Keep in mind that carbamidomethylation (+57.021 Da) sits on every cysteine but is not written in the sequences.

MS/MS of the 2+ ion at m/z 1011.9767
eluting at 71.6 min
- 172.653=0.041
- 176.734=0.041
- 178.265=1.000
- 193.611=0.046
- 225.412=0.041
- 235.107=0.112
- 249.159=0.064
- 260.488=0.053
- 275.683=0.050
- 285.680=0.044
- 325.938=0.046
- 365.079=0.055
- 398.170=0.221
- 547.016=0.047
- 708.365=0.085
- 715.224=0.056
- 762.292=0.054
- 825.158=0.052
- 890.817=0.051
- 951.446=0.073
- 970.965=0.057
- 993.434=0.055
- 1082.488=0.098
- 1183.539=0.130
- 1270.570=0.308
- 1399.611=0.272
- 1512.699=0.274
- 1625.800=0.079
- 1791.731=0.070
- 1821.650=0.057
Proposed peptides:
* YAYLLESTMNEYIEQR 0.99
Calculated monoisotopic mass: 2021.9404 Da | Mass error: -0.8 ppm | Residues the ladder does not order: Y1-A2, N10-E11, Y12-R16
Matched peaks:
m/z 1270.57: y10
m/z 1512.70: y12
m/z 1399.61: y11
m/z 398.17: b3
m/z 1183.54: y9
m/z 235.11: b2
m/z 1082.49: y8
m/z 708.37: y5
m/z 951.45: y7

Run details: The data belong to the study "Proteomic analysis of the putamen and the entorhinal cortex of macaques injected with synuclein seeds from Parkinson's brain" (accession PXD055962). Baboons were injected in the striatum with small or large alpha-synuclein proteopathic seeds purified from Parkinson's disease brains to study prion-like spreading in primates. Proteomics of the putamen (local) and entorhinal cortex (distant) was performed to assess temporal and spatial responses to seed injection. Putamen and entorhinal cortex patches lysed in RIPA; 5 µg protein short SDS-PAGE, in-gel trypsin digestion, peptide extraction; label-free LC-MS/MS on Orbitrap Fusion Lumos. Recorded for this sample: organism: Papio (baboon). The digesting enzyme was trypsin. Tandem mass spectra were obtained on Orbitrap Fusion Lumos by means of HCD fragmentation.